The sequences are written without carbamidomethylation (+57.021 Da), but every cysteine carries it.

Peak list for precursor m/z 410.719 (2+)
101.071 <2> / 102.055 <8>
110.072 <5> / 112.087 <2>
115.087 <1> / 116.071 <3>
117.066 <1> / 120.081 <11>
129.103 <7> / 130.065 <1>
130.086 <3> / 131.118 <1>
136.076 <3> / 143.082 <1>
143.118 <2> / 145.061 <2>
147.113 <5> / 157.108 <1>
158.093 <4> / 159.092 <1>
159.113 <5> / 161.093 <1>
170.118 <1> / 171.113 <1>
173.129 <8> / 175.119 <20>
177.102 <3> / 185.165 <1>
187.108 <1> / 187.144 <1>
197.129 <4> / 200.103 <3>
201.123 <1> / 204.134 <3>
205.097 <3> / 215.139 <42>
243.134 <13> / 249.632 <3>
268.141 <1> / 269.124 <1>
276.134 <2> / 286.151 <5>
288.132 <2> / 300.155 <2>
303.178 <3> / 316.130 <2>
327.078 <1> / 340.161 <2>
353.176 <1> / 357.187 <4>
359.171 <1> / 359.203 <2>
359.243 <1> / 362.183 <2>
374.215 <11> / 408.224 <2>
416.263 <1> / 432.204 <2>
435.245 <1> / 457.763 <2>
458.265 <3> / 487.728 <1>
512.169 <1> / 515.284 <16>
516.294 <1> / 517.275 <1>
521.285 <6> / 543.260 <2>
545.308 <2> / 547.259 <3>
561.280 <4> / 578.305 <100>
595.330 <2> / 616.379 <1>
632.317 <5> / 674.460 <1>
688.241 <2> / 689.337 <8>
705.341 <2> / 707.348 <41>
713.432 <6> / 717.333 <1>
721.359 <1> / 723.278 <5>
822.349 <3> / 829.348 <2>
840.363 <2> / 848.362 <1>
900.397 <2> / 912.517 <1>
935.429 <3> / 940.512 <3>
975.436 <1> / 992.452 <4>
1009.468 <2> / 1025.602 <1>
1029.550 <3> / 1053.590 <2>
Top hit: LEGFAQR
Confidence: very high
Calculated mass: 819.4239 Da
Matched intensity: 62%
Bonds covered: 6 of 6
Protein match: DUF4201 domain-containing protein (Tb11.02.0210, Q386P9)
Protein positions: 87-93
Taxon: Trypanosoma brucei
Precursor neutral mass: 819.423 Da
Stretches of unproven order: none
Labelled peaks: 175.12 is y1, 303.18 is y2, 374.22 is y3, 521.29 is y4, 578.31 is y5, 707.35 is y6, 243.13 is b2, 300.16 is b3, 157.11 is y1-H2O, 158.09 is y1-NH3, 286.15 is y2-NH3, 357.19 is y3-NH3, 561.28 is y5-NH3, 689.34 is y6-H2O, 215.14 is a2, 177.10 is internal-GF-CO, 200.10 is internal-AQ, 205.10 is internal-GF, 276.13 is internal-GFA, 101.07 is imm Q, 102.06 is imm E, 112.09 is imm R-NH3, 120.08 is imm F

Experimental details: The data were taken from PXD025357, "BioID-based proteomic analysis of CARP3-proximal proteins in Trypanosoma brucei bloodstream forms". Sample species: Trypanosoma brucei. Sample details: material: cells; time: bloodstream form. The sample was digested using trypsin. Tandem mass spectra were obtained on Q Exactive. Fragment peaks have been charge-reduced to 1+ wherever their charge could be determined.